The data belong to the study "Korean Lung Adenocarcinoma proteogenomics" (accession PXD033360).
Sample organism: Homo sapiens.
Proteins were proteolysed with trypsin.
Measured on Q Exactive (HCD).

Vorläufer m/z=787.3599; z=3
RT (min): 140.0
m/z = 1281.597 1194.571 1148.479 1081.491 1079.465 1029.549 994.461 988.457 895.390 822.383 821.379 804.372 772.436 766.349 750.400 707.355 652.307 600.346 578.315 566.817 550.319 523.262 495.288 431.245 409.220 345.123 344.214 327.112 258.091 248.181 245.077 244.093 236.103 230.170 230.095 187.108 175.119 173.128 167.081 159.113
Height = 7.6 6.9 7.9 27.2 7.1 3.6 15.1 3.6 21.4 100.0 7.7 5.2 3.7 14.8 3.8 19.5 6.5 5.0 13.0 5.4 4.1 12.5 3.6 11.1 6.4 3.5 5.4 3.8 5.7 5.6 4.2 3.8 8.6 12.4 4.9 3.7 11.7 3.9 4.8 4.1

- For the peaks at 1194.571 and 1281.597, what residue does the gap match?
  Taking the difference yields 87.026, in agreement with serine (S), residue mass 87.032.

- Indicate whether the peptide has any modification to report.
  Yes. Present: a TMT 6/10/11-plex tag on the N-terminus and carbamidomethylation on C7.

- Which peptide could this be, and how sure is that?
  1) [TMT6plex]-NSFEDPC[Carbamidomethyl]SLSVENENYAR [99%]

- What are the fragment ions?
    822.383 b5
  1081.491 y9
  895.390 y7
  707.355 b4
  994.461 y8
  766.349 y6
  578.315 b3
  523.262 y4
  230.170 cleaved tag
  175.119 y1
  431.245 b2
  1148.479 b8-H2O
  1281.597 y11
  1079.465 b7
  1194.571 y10
  652.307 y5
  409.220 y3
  258.091 int PC[Carbamidomethyl]
  344.214 b1
  804.372 b5-H2O
  230.095 int PC[Carbamidomethyl]-CO
  245.077 int ED
  550.319 a3
  159.113 int SV-CO
  244.093 int EN
  327.112 int PC[Carbamidomethyl]S-H2O
  187.108 int SV
  345.123 int PC[Carbamidomethyl]S

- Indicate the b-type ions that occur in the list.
  b1, b2, b3, b4, b5 and b7.

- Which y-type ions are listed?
  y1, y3, y4, y5, y6, y7, y8, y9, y10 and y11.